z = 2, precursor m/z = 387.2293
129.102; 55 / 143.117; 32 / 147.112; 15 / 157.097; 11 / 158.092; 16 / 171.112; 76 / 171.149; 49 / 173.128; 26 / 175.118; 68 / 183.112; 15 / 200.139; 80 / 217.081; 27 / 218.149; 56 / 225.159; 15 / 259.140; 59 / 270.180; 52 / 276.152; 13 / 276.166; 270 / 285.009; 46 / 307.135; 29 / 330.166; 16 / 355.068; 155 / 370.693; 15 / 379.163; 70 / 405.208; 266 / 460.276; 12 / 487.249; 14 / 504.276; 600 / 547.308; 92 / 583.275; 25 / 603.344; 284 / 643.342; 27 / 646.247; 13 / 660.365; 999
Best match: LGVVETR 0.99
Theoretical neutral mass: 772.4443 Da | Error: -0.3 ppm | Intensity explained: 79% | Bonds covered: 6 of 6 | Observed mass: 772.444 Da | Residues the ladder does not order: none
Labelled peaks: 175.118 y1, 276.166 y2, 405.208 y3, 504.276 y4, 603.344 y5, 660.365 y6, 171.112 b2, 270.180 b3, 158.092 y1-NH3, 259.140 y2-NH3, 487.249 y4-NH3, 643.342 y6-NH3, 143.117 a2, 129.102 GV-CO internal, 157.097 GV internal, 330.166 VET internal

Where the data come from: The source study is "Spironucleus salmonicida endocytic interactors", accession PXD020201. Biological source: Spironucleus salmonicida. Sample details: extract: native anti-HA co-immunoprecipitation eluate. Enzyme used for proteolysis: trypsin. What were the spectra measured on? Orbitrap Fusion Lumos.